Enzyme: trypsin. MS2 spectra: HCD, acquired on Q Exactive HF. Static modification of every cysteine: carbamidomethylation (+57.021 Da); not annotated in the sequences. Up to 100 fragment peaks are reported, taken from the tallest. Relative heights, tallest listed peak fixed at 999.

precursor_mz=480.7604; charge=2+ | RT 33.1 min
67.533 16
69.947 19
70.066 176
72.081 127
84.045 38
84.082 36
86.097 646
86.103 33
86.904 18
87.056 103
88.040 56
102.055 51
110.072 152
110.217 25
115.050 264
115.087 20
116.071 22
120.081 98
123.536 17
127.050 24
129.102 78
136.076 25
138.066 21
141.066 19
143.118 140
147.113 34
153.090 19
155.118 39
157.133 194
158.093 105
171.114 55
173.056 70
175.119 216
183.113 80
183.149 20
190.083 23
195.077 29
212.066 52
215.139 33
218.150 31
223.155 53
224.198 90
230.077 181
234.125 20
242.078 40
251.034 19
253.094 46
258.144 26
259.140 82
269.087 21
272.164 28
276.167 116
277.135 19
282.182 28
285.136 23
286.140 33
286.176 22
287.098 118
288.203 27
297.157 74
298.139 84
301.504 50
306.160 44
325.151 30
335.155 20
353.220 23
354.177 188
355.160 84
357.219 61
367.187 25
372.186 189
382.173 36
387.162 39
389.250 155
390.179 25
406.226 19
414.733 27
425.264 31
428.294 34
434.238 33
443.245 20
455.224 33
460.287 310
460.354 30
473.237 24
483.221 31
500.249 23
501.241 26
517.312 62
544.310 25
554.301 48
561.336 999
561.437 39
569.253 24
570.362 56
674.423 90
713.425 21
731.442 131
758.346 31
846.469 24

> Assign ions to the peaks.
175.119,y1 +R
276.167,y2 +T
389.250,y3 +L
460.287,y4 +A
561.336,y5 +T
674.423,y6 +L
731.442,y7 +G
846.469,y8 +D
115.050,b2 +GG
230.077,b3 +D
287.098,b4 +G
158.093,y1-NH3
259.140,y2-NH3
544.310,y5-NH3
272.164,y5-H2O²⁺
713.425,y7-H2O
357.219,y7-H2O²⁺
414.733,y8-H2O²⁺
443.245,y9-H2O²⁺
212.066,b3-H2O
269.087,b4-H2O
382.173,b5-H2O
483.221,b6-H2O
87.056,a2
143.118,internal GL-CO
171.114,internal GL
173.056,internal GD
215.139,internal LT
286.140,internal DGL
286.176,internal LTA
86.097,immonium L/I
88.040,immonium D

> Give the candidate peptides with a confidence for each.
- GGDGLTALTR, 0.99